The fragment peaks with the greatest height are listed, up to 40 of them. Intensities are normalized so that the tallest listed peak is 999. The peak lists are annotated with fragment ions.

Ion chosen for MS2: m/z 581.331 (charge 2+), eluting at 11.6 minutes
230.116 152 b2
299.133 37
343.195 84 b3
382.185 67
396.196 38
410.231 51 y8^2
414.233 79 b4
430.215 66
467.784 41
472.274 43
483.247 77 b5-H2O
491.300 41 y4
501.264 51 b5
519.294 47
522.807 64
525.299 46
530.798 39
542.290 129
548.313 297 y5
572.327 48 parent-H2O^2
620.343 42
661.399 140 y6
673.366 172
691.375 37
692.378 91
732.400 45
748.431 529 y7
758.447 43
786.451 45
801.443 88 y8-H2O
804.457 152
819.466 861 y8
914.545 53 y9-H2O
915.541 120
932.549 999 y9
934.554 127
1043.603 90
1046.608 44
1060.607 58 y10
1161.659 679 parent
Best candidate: TQIASIGSTRK
Match probability: 0.99
PTMs: none | Chemical formula: C48H88N16O17 | Cleavages seen: 7 of 10 | Precursor neutral mass: 1160.647 Da | Order taken from the database: S8-K11

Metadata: The proteins were cleaved with trypsin. Instrument = timsTOF Pro.